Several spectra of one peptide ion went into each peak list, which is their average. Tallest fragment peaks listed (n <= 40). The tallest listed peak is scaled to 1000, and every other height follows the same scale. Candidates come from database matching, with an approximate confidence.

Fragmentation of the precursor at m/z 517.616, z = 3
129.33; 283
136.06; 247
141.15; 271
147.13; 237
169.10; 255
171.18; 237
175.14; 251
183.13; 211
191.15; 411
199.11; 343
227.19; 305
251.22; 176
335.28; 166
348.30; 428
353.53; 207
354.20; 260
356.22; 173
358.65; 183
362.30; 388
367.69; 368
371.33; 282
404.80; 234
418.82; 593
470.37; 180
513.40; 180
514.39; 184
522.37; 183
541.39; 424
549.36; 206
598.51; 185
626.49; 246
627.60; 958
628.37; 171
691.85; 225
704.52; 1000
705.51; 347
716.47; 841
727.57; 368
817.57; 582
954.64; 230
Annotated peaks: 175.14 = y1; 371.33 = y3; 470.37 = y4; 541.39 = y5; 704.52 = y6; 817.57 = y7; 954.64 = y8; 627.60 = y11^2; 418.82 = y11^3; 691.85 = y12^2; 727.57 = y13^2; 169.10 = b2; 367.69 = b7^2; 354.20 = y3-NH3; 358.65 = b7-H2O^2; 141.15 = a2; 136.06 = imm. Y; 705.51 = y6 13C
Peptide: PAEGELHLYAVPVR
Posterior probability: 99%
Modified residues: none | Elemental formula: C71H111N19O20 | Share of listed intensity explained: 54% | Cleavages seen: 10 of 13

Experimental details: The sample was obtained from Zea mays. MS/MS fragmentation: HCD. MS2 resolution: low (0.5 m/z tolerance).